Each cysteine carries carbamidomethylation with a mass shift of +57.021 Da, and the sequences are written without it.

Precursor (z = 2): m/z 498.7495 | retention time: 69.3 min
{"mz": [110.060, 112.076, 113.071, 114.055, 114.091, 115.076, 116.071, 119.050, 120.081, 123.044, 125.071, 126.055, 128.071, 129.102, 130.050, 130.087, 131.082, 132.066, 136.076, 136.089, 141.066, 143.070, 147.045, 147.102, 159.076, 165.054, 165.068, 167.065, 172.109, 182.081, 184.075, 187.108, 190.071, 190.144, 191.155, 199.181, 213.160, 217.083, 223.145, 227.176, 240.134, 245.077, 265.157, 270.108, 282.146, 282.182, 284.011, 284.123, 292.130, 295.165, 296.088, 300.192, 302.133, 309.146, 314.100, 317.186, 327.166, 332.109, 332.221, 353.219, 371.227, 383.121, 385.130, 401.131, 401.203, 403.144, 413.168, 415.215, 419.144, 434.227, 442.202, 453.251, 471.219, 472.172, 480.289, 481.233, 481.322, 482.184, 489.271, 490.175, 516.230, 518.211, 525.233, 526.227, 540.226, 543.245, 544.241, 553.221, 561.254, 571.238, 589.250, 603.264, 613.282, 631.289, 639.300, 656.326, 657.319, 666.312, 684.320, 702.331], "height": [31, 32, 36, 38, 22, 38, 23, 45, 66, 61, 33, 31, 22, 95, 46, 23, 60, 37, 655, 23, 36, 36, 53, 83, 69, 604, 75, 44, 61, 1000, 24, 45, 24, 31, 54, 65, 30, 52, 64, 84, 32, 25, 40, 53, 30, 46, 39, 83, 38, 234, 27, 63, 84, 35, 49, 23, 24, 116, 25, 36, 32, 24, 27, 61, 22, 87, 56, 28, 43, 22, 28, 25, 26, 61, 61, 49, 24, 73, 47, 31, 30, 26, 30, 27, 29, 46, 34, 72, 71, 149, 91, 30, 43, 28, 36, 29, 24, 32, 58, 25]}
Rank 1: ASEDSVLLY
Confidence: 99%
PTMs: none
Elemental formula: C44H69N9O17
Monoisotopic mass: 995.4811 Da
Precursor mass error: +3.3 ppm
Protein match: Chromatin assembly factor 1 subunit B (CHAF1B, Q13112)
Position in protein: 322-330
Stretches of unproven order: A1-S2, E3-D4
Explained peaks: 182.081: y1, 136.076: imm(Y), 295.165: y2, 571.238: b6-18, 332.109: internal-SED, 589.250: b6, 403.144: b4, 302.133: internal-DSV, 284.123: internal-DSV-18, 561.254: a6, 159.076: b2, 300.192: internal-SVL, 472.172: b5-18, 131.082: a2, 684.320: b7-18, 270.108: b3-18, 314.100: internal-SED-18, 282.182: internal-SVL-18, 419.144: internal-SEDS, 141.066: b2-18, 490.175: b5, 385.130: b4-18, 702.331: b7

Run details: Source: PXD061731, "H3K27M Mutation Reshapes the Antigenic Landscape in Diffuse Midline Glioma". The sample analysed here came from Homo sapiens. Conditions of this sample: strain: BT245; material: cells; genotype: H3K27M mutant (parental); health: diffuse midline glioma, H3K27-altered; treatment: untreated; medium: tumour stem medium; extract: HLA class I immunoprecipitation (W6/32). Which protease was used? None; the peptides were measured undigested. Precursors were fragmented using HCD; instrument: Orbitrap Exploris 480.